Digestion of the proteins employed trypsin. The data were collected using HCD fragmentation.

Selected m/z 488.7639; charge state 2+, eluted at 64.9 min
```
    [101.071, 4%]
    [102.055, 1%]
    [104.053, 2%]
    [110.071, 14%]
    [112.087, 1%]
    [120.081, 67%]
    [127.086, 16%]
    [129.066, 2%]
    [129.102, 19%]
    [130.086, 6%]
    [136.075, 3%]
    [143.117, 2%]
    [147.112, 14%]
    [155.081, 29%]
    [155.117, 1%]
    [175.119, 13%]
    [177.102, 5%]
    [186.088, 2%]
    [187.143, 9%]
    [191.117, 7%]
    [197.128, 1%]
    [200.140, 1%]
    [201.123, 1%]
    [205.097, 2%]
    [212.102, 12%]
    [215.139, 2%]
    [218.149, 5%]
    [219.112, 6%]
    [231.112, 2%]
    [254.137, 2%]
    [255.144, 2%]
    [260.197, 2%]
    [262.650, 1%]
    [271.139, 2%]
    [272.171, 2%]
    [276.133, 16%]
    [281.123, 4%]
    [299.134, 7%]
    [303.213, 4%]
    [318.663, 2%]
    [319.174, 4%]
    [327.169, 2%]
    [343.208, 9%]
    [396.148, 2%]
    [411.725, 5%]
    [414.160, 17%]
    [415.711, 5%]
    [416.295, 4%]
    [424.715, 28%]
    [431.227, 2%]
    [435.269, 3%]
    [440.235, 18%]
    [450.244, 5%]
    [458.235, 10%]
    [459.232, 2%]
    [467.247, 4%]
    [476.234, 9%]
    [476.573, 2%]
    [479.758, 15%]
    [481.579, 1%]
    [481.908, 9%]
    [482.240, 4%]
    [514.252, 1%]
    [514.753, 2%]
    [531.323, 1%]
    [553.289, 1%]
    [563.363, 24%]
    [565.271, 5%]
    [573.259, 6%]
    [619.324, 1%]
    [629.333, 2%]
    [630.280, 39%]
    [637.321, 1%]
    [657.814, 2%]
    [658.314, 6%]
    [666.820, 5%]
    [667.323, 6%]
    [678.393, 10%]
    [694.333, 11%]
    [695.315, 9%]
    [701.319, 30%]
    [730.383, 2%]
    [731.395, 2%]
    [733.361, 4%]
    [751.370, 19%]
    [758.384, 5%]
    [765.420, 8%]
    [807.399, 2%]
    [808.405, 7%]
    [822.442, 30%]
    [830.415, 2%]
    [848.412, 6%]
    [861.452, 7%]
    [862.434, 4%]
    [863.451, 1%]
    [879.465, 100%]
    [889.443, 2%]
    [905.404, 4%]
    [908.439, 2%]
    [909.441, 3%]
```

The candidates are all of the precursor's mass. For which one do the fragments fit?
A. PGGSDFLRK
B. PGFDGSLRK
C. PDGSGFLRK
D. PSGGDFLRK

Choose A, PGGSDFLRK.

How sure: 0.99
Peak assignments:
  112.087 imm R-NH3
  120.081 imm F
  127.086 a2
  129.102 y1-H2O
  130.086 y1-NH3
  147.112 y1
  155.081 b2
  212.102 b3
  271.139 a4
  281.123 b4-H2O
  299.134 b4
  303.213 y2
  396.148 b5-H2O
  411.725 y7²⁺
  414.160 b5
  415.711 b8²⁺
  416.295 y3
  431.227 y8-H2O²⁺
  440.235 y8²⁺
  479.758 precursor-H2O²⁺
  563.363 y4
  678.393 y5
  765.420 y6
  822.442 y7
  830.415 b8
  861.452 y8-H2O
  862.434 y8-NH3
  879.465 y8